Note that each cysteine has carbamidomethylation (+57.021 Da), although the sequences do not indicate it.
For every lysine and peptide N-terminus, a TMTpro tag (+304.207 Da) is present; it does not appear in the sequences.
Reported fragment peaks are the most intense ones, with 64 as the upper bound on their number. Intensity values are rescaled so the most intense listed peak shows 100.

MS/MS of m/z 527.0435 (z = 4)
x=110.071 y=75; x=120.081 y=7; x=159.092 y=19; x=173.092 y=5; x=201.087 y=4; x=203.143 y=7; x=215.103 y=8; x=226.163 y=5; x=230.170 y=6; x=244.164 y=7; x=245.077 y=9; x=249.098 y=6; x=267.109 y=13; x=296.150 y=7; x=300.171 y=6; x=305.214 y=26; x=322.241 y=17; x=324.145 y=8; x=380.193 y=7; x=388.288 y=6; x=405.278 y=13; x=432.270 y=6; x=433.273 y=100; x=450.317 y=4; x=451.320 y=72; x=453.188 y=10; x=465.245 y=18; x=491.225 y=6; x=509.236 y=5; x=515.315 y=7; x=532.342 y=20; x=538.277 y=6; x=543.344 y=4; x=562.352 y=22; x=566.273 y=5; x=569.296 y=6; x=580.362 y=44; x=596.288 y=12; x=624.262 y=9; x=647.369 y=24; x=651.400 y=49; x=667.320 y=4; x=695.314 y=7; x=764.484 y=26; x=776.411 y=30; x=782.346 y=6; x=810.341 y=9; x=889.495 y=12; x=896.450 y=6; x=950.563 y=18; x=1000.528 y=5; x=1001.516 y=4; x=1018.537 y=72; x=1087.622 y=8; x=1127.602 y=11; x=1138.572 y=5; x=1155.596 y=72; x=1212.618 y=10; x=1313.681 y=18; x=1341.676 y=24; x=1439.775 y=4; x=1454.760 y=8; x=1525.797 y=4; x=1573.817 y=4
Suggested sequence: QVDELEHWIAEK
Confidence: firm, 99%
Modified residues: only the fixed ones
Calculated monoisotopic mass: 2104.1450 Da
Precursor mass error: -0.1 ppm
Share of listed intensity explained: 85%
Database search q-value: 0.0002
Order taken from the database: none
Peak annotations: 110.071 -> immonium H; 159.092 -> immonium W; 173.092 -> AE-CO internal; 201.087 -> AE internal; 215.103 -> VD internal; 226.163 -> y1^2+; 245.077 -> DE internal; 249.098 -> EH-H2O internal; 267.109 -> EH internal; 296.150 -> HW-CO internal; 300.171 -> WI internal; 305.214 -> tag ion; 324.145 -> HW internal; 380.193 -> LEH internal; 405.278 -> a1; 433.273 -> b1; 451.320 -> y1; 453.188 -> EHW internal; 509.236 -> ELEH internal; 515.315 -> b2-NH3; 532.342 -> b2; 562.352 -> y2-H2O; 566.273 -> LEHW internal; 569.296 -> b7-H2O^2+; 580.362 -> y2; 647.369 -> b3; 651.400 -> y3; 764.484 -> y4; 776.411 -> b4; 889.495 -> b5; 950.563 -> y5; 1000.528 -> b6-H2O; 1001.516 -> b6-NH3; 1018.537 -> b6; 1087.622 -> y6; 1127.602 -> a7; 1138.572 -> b7-NH3; 1155.596 -> b7; 1313.681 -> a8; 1341.676 -> b8; 1454.760 -> b9; 1525.797 -> b10; 1573.817 -> y10

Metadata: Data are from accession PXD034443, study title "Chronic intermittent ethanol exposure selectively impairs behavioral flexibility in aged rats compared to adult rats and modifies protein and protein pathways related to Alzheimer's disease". The material is from Rattus norvegicus. Recorded for this sample: material: hippocampus; time: aged (70 weeks old at start); tmt mix: ethanol gavage and water gavage rats; fraction: 20. The sample was digested using trypsin. Analysis was carried out on Q Exactive HF.